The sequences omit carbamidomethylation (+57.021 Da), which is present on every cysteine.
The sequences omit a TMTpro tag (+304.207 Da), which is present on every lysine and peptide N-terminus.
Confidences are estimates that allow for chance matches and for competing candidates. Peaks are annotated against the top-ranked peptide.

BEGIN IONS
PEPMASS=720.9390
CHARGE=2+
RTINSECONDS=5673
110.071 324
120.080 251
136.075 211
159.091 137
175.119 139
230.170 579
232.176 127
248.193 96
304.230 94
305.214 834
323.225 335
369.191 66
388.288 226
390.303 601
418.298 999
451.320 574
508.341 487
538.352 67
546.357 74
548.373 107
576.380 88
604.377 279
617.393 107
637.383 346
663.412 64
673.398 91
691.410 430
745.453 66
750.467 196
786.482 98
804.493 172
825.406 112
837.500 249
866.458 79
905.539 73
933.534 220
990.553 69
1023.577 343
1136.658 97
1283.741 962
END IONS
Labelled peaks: 451.320 [y1+], 508.341 [y2+], 637.383 [y3+], 750.467 [y4+], 837.500 [y5+], 1023.577 [y6+], 418.298 [b1+], 604.377 [b2+], 691.410 [b3+], 804.493 [b4+], 933.534 [b5+], 990.553 [b6+], 673.398 [b3-H2O+], 786.482 [b4-H2O+], 390.303 [a1+], 576.380 [a2+], 663.412 [a3+], 905.539 [a5+], 159.091 [imm W], 305.214 [cleaved tag]
Peptide call: IWSLEGK
Certainty: 99%
Elemental formula: C55[13C]14H111N11[15N]4O17 | Monoisotopic mass: 1439.8633 Da | Precursor mass error: +0.1 ppm | Cleavages seen: 6 of 6 | Protein's organism: Mus musculus | Neutral mass: 1439.863 Da

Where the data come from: The sample analysed here came from Mus musculus. The study asks whether the phosphatases Phlpp1 and Phlpp2 regulate endochondral ossification and how their loss changes chondrocyte signaling. Chondrocytes from wild type, Phlpp1-/-, Phlpp2-/- and Phlpp1/2 double knockout mice were profiled by TMTpro-multiplexed total and phospho-proteomics, alongside transcriptomics. The peptides result from digestion with trypsin. MS/MS acquired on Orbitrap Fusion Lumos.